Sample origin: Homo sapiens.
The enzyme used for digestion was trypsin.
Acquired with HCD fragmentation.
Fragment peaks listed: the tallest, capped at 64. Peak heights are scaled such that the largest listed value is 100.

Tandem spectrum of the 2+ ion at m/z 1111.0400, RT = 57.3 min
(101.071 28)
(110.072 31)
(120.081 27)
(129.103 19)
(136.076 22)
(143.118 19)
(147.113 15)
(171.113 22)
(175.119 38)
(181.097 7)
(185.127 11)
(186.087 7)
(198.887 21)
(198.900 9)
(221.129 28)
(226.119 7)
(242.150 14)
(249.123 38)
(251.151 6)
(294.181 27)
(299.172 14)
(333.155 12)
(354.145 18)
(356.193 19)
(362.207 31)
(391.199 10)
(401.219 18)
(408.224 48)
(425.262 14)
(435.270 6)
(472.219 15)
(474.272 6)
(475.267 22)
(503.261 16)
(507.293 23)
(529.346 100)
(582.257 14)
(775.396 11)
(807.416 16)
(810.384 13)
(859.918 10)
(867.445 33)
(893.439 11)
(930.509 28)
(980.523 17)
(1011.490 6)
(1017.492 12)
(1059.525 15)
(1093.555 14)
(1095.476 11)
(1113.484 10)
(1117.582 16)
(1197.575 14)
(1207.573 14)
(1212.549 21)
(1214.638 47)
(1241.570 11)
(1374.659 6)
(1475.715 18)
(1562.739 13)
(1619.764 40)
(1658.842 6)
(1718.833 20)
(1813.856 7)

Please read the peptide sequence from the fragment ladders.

The 2+ precursor ion, m/z 1111.0400, has neutral mass 2220.065 Da.

Take water plus a proton (19.018) as the start and read the y series from the C-terminus:
y1 147.113: +128.095 = K
y2 294.181: +147.068 = F
y3 408.224: +114.043 = N
y4 507.293: +99.069 = V
y ion 867.445: +360.152 = a gap of unknown composition
y ion 980.523: +113.078 = L/I
y ion 1117.582: +137.059 = H
y ion 1214.638: +97.056 = P
y ion 1374.659: +160.021 = C(+57.02)
y ion 1475.715: +101.056 = T
y ion 1562.739: +87.024 = S
y ion 1619.764: +57.025 = G
y ion 1718.833: +99.069 = V
Subtract the last y ion from the whole peptide (MH+): 502.24 = a gap of unknown composition

b series | from N-terminus | start H+ (1.007):
b2 171.113: +170.106 = a gap, perhaps A + V, or G + L/I
b3 299.172: +128.059 = Q
b4 356.193: +57.021 = G
b5 503.261: +147.068 = F
b ion 1241.570: +738.309 = a gap of unknown composition
b ion 1813.856: +572.286 = a gap of unknown composition
Step from the last b ion to MH+ less water: 389.21 = a gap of unknown composition

These singly charged ions give only part of the sequence: [gap 170.106]QGFVGSTC(cam)PHL[gap 360.152]VNFK. Mass does not tell L from I, so L stands for either.

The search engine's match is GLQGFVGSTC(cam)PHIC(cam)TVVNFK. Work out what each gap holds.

GL weighs 170.106, for the gap of 170.106.
C(cam)TV weighs 360.147, for the gap of 360.152.
Whole peptide: calculated 2220.082 Da, measured 2220.065.

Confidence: high
Labelled peaks:
imm Q: 101.07
imm H: 110.07
imm F: 120.08
y1-18: 129.10
a2: 143.12
y1: 147.11
b2: 171.11
int(QG): 186.09
int(LQ): 242.15
int(HI): 251.15
y2: 294.18
b3: 299.17
int(QGF): 333.16
b4: 356.19
y3-17: 391.20
y3: 408.22
a5: 475.27
b5: 503.26
y4: 507.29
y14^2+: 810.38
y15^2+: 859.92
y7: 867.45
y8: 980.52
y9: 1117.58
y10: 1214.64
b12: 1241.57
y11: 1374.66
y12: 1475.72
y13: 1562.74
y14: 1619.76
y15: 1718.83
b17: 1813.86